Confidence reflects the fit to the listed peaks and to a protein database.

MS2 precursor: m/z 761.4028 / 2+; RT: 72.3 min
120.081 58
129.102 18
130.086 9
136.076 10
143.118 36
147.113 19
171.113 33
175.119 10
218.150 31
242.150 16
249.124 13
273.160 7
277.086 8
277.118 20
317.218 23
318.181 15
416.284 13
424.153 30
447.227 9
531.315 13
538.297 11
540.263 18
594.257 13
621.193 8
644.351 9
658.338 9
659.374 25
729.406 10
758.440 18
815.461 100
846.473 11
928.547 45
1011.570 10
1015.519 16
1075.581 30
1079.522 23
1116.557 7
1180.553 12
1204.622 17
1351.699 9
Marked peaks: 120.081 [F immonium]; 129.102 [y1-H2O]; 130.086 [y1-NH3]; 143.118 [a2]; 147.113 [y1]; 171.113 [b2]; 218.150 [y2]; 249.124 [internal-FE-CO]; 277.086 [internal-EM[+15.9949]]; 277.118 [internal-FE]; 317.218 [y3]; 318.181 [b3]; 416.284 [y4]; 424.153 [internal-FEM[+15.9949]]; 447.227 [b4]; 531.315 [y5]; 538.297 [y10(2+)]; 594.257 [b5]; 659.374 [y6]; 729.406 [parent-CH4SO(2+)]; 758.440 [y7]; 815.461 [y8]; 928.547 [y9]; 1075.581 [y10]; 1204.622 [y11]; 1351.699 [y12]
Peptide call: AVFEM[+15.9949]LGVQDVVAK 99%
PTMs: oxidation on M5
Error: +0.1 ppm
Intensity explained: 79%
Bond coverage: 12 of 13
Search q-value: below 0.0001
Stretches of unproven order: A1-V2

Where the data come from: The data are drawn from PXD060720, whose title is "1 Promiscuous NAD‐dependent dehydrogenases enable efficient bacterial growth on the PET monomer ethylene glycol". Taxon: Paracoccus denitrificans SD1. Conditions of this sample: material: cells. Digestion protease: trypsin. Setup: Orbitrap Exploris 480, HCD.